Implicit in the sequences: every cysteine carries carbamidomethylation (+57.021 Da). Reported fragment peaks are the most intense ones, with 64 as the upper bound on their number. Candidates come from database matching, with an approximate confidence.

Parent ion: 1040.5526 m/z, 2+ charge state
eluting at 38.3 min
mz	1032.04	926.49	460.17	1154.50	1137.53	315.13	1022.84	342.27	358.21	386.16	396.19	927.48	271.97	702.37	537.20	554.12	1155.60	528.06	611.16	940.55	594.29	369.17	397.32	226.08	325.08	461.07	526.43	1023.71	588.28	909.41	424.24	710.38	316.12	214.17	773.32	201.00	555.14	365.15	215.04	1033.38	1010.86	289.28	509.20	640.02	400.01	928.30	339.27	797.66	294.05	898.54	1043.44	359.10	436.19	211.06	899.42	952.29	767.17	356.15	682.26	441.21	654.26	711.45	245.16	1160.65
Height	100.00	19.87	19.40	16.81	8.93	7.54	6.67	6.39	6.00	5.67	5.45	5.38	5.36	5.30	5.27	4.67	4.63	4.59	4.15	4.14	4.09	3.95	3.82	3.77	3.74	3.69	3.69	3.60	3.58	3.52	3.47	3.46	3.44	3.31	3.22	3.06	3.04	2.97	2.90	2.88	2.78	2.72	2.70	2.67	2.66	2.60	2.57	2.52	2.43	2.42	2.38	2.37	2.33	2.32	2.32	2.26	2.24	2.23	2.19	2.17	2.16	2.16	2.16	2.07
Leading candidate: RANVLGVSEPNIQIEGNNR, high
Modifications: none
Chemical formula: C86H146N30O30
Calculated mass: 2079.0821 Da
Cleavages seen: 9 of 18
Protein: Protein translocase subunit SecDF (secDF, O32047)
Precursor neutral mass: 2079.091 Da
Residues the ladder does not order: R1-N3, L5-G6, S8-E9, P10-N11, I12-Q13, I14-E15, G16-N17, N18-R19
What each peak is:
289.28  y2
460.17  y4
702.37  y6
1154.50  y10
342.27  b3
441.21  b4
611.16  b6
710.38  b7
926.49  b9
1137.53  b11
386.16  y3-NH3
211.06  b2-NH3
325.08  b3-NH3
424.24  b4-NH3
537.20  b5-NH3
594.29  b6-NH3
909.41  b9-NH3
526.43  a5
461.07  y4 iso1
927.48  b9 iso1
1155.60  y10 iso1

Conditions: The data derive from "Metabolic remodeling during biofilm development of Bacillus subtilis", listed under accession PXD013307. Organism of origin: Bacillus subtilis subsp. subtilis NCIB 3610 = ATCC 6051 = DSM 10. Sample details: strain: NCIB 3610; material: pellicle biofilm cells; time: 32 h. Cleaved with trypsin. Peptides were fragmented with HCD. Expect fragment mass errors of up to 0.5 m/z.